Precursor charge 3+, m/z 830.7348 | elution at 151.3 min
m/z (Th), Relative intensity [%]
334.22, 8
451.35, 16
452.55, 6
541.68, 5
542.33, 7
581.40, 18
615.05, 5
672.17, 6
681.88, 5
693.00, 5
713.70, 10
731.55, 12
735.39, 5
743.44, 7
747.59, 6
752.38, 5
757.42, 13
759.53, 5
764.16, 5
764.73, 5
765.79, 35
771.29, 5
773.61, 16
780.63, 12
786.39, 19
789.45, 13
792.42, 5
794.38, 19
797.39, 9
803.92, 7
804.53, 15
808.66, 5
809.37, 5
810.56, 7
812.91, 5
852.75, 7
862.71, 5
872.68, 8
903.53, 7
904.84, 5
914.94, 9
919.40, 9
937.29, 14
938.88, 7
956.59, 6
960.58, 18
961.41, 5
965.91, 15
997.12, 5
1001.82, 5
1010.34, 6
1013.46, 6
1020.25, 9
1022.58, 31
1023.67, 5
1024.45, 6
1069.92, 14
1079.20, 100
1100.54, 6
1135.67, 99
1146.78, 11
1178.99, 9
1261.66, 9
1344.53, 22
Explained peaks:
y3 +ISD 334.22
y7 804.53
y8 +V 903.53
y9 +G 960.58
y10 +W 1146.78
y11 +D 1261.66
b2 +(tmtpro)-YL 581.40
b7 1100.54
b9 +ED 1344.53
b10²⁺ +W 765.79
b11²⁺ +G 794.38
b14²⁺ +VDE 965.91
b15²⁺ +L 1022.58
b16²⁺ +I 1079.20
b17²⁺ +I 1135.67
b18²⁺ +S 1178.99
y5-H2O 542.33
y7-H2O 786.39
b6-H2O 919.40
y9 isotope 961.41
Best candidate: (tmtpro)-YLPDGSYEDWGVDELIISD
Estimated confidence: 99%
Next best: none close
Modifications: a TMTpro tag on the N-terminus | Molecular formula: C107[13C]7H165N21[15N]2O39 | Mass error: +0.6 ppm | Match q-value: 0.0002 | Protein's organism: Mus musculus | Observed mass: 2489.183 Da

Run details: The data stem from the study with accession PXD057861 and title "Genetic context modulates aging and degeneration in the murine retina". Species sampled: Mus musculus. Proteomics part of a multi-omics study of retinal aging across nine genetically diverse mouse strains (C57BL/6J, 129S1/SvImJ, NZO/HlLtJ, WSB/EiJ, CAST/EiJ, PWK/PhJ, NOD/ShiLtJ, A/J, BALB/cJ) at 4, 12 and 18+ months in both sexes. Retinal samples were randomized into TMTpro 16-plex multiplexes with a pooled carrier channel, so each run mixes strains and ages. Conditions of this sample: material: retina; mixed conditions: nine mouse strains at 4, 12 and 18 months, both sexes, plus pooled carrier channel. Digestion: trypsin. Peptides were fragmented with CID and the spectra were recorded on Orbitrap Eclipse. Fragments were measured at unit resolution, so match them within 0.5 m/z.